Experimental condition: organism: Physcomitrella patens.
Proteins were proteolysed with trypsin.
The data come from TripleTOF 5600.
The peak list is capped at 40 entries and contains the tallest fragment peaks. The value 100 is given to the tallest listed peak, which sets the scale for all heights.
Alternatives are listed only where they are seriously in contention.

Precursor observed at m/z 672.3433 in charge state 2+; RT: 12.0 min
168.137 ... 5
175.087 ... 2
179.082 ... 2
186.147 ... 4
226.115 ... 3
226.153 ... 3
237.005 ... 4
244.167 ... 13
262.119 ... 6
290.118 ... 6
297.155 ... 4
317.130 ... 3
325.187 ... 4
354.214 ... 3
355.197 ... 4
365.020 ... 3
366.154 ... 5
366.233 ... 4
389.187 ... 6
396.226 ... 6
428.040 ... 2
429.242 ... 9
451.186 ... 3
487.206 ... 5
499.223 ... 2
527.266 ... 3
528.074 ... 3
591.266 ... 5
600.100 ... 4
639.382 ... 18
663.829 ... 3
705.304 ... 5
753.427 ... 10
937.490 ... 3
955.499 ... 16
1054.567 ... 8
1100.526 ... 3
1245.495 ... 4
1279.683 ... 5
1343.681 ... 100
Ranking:
- KPEETRPMMPK - 0.90
Modifications: none
Formula: C57H98N16O17S2
Monoisotopic mass: 1342.6737 Da
Precursor mass error: -1.2 ppm
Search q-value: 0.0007
Neutral mass: 1342.672 Da
Residues the ladder does not order: K1-P2, E4-M9, P10-K11
Annotated peaks: y2 = 244.167 | b2 = 226.153 | b3 = 355.197 | b9 = 1100.526 | p-17^2 = 663.829 | p = 1343.681